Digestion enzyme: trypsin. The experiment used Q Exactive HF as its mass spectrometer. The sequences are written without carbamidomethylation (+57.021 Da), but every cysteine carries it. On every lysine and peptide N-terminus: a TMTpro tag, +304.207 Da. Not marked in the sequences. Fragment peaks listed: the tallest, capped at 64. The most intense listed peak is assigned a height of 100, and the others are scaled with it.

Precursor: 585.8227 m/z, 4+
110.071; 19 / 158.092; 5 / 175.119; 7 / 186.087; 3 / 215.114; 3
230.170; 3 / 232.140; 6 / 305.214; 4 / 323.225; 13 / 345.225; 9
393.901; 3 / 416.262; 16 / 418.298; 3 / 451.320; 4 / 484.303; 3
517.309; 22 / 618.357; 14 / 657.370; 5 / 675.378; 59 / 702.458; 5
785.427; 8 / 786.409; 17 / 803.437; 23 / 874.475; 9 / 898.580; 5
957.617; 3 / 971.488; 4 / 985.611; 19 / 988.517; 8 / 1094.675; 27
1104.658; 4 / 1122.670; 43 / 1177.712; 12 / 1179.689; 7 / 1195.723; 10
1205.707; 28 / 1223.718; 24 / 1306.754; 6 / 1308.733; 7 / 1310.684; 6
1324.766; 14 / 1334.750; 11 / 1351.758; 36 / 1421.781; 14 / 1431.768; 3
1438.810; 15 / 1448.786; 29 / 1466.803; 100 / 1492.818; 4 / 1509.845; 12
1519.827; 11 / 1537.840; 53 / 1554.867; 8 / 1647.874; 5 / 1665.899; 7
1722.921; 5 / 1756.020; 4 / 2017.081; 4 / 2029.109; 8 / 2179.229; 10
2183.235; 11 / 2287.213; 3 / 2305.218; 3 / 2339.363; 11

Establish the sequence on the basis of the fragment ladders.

A neutral mass of 2339.262 Da follows from the precursor at m/z 585.8227 with charge 4+.

The y ions, taken from the C-terminus, build up from water plus a proton (19.018):
y1 175.119: +156.101 = R
y2 232.140: +57.021 = G
y3 345.225: +113.085 = L/I
y4 416.262: +71.037 = A
y5 517.309: +101.047 = T
y6 618.357: +101.048 = T
y7 675.378: +57.021 = G
y8 803.437: +128.059 = Q
y9 874.475: +71.038 = A
y10 988.517: +114.042 = N
Between the last y ion and the whole peptide (MH+): 1351.75 = a gap, not read here

Take a proton (1.007) as the start and read the b series from the N-terminus:
b1 418.298: +417.291 = L/I with the terminal +304.21
b3 702.458: +284.160 = maybe Q + R; order not shown
b5 898.580: +196.122 = maybe P + V; order not shown
b6 985.611: +87.031 = S
b7 1122.670: +137.059 = H
b8 1223.718: +101.048 = T
b10 1466.803: +243.085 = maybe D + Q, or E + N, or G + W; order not shown
b11 1537.840: +71.037 = A
b12 1665.899: +128.059 = Q
b13 1722.921: +57.022 = G

Given the precursor mass, the b ion at 1223.718 and the y ion at 988.517 break bonds that are 129.04 apart: E

Result: L<284.160><196.122>SHTENAQGTTALGR, incomplete where a mass is shown. Read L as L or I.

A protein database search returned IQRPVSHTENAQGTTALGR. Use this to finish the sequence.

The gap of 284.160 is QR, calculated 284.160.
The gap of 196.122 is PV, calculated 196.121.
Calculated mass 2339.263 Da; observed 2339.262 Da.

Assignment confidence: secure, 99%
Fragment matches: 1466.80 = b10 | 675.38 = y7 | 1537.84 = b11 | 1122.67 = b7 | 1448.79 = b10-H2O | 1205.71 = b8-H2O | 1094.68 = a7 | 1223.72 = b8 | 803.44 = y8 | 517.31 = y5 | 985.61 = b6 | 110.07 = imm H | 786.41 = y8-NH3 | 416.26 = y4 | 1438.81 = a10 | 618.36 = y6 | 1509.85 = a11 | 1334.75 = b9-H2O | 1519.83 = b11-H2O | 1195.72 = a8 | 874.48 = y9 | 345.23 = y3 | 785.43 = y8-H2O | 988.52 = y10 | 175.12 = y1 | 1665.90 = b12 | 232.14 = y2 | 1722.92 = b13 | 158.09 = y1-NH3 | 657.37 = y7-H2O | 702.46 = b3 | 898.58 = b5 | 305.21 = tag ion | 1104.66 = b7-H2O | 971.49 = y10-NH3 | 484.30 = b6-H2O++ | 215.11 = y2-NH3 | 418.30 = b1 | 186.09 = internal NA | 957.62 = a6